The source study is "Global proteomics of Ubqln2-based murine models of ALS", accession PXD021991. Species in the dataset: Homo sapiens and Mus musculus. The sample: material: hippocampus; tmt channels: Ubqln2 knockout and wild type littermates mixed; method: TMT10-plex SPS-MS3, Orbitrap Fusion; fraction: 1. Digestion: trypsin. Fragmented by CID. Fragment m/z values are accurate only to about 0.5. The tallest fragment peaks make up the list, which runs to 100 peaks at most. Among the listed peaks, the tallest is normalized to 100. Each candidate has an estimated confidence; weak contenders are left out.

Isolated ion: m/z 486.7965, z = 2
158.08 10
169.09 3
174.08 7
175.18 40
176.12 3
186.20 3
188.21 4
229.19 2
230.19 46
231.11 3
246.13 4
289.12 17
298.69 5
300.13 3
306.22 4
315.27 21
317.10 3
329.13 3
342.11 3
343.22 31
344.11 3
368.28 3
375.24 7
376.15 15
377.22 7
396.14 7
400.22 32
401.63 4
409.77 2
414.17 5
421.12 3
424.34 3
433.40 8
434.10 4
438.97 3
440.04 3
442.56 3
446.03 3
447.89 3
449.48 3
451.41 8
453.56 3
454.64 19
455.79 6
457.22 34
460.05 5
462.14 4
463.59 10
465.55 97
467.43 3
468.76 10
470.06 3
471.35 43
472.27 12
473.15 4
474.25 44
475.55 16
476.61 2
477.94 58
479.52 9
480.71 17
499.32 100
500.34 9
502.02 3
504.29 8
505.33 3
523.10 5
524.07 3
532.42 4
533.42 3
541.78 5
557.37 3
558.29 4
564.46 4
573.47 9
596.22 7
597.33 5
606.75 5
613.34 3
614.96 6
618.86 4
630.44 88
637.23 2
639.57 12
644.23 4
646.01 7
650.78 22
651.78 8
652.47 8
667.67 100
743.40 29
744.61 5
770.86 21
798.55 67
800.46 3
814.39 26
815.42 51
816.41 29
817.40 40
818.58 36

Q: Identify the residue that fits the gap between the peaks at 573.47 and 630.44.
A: It works out to 56.97, which fits glycine (G) (residue mass 57.02).

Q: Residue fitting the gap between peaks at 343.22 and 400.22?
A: The gap comes to 57.00. The residue that fits is glycine (G), residue mass 57.02.

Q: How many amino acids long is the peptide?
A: Its length is 7 residues.

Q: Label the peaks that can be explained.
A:
| m/z | ion |
|---|---|
| 499.32 | b(3) |
| 630.44 | y(6) |
| 798.55 | b(6) |
| 477.94 | precursor-H2O 2+ |
| 474.25 | y(4) |
| 471.35 | a(3) |
| 175.18 | y(1) |
| 400.22 | b(2) |
| 343.22 | b(1) |
| 315.27 | a(1) |
| 289.12 | y(2)-NH3 |
| 158.08 | y(1)-NH3 |
| 573.47 | y(5) |
| 500.34 | b(3) isotope |
| 306.22 | y(2) |

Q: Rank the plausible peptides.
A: (+229.16)-LGVPAMR (high)

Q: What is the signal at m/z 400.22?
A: The signal at m/z 400.22 corresponds to b(2), namely the first 2 residues (LG), charge 1+.

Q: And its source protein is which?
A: Isoform 4 of Microtubule-associated protein 4 (Map4, P27546-4, Mus musculus), residues 344 to 350; number of other genes with the same peptide: 1.

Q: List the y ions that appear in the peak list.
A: y1, y2, y4, y5 and y6.

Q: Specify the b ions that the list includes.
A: b1, b2, b3 and b6.